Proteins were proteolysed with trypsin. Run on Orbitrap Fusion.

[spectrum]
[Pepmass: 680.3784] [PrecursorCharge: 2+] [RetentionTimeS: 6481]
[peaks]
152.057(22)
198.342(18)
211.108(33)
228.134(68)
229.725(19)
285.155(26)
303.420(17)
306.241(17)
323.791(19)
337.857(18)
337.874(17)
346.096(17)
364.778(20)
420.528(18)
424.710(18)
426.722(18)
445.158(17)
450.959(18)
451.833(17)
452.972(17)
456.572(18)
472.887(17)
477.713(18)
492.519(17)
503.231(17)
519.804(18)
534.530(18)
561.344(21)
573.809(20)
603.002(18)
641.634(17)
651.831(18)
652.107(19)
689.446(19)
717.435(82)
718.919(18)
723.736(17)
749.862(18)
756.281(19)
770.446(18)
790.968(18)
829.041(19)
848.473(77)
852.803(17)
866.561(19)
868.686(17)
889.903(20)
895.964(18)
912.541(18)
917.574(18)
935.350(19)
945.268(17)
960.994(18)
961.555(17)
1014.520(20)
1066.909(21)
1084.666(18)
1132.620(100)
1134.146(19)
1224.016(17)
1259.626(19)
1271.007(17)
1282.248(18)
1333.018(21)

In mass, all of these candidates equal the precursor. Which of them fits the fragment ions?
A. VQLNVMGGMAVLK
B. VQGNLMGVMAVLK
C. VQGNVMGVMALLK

Answer: B
b and y ions matched: 3 for A, 7 for B and 4 for C.

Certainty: confident
Explained peaks:
- 561.344: y5
- 717.435: y7
- 848.473: y8
- 961.555: y9
- 1132.620: y11
- 228.134: b2
- 285.155: b3
- 211.108: b2-NH3